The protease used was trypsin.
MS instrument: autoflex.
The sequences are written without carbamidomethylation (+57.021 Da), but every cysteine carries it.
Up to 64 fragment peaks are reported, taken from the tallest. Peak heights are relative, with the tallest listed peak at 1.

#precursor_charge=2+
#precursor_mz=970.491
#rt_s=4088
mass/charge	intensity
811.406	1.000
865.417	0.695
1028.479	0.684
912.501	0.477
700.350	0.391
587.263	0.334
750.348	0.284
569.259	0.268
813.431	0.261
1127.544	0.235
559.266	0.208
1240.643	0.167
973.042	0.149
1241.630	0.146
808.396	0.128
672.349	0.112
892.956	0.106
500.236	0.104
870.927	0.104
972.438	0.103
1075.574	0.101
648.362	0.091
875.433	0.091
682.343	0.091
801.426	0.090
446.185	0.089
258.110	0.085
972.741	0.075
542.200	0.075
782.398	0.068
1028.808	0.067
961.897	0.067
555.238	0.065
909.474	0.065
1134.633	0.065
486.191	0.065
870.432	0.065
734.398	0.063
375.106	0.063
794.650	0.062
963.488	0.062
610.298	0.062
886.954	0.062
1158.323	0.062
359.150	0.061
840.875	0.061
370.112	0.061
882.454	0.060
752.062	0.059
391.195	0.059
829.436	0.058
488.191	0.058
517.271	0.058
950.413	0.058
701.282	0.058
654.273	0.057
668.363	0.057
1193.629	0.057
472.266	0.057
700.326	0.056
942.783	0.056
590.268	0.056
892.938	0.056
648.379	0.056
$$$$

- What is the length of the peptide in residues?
  Residues: 18.

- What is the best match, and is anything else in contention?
  ISN[Deamidated]GDVILVYGCSSLVSR (good)

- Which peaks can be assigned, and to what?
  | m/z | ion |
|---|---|
| 648.362 | y6 |
| 808.396 | y7 |
| 865.417 | y8 |
| 1028.479 | y9 |
| 1127.544 | y10 |
| 1240.643 | y11 |
| 870.432 | y16++ |
| 488.191 | b5 |
| 587.263 | b6 |
| 700.350 | b7 |
| 813.431 | b8 |
| 912.501 | b9 |
| 1075.574 | b10 |
| 668.363 | y12-H2O++ |
| 569.259 | b6-H2O |
| 682.343 | b7-H2O |
| 559.266 | a6 |
| 870.927 | y16++ isotope |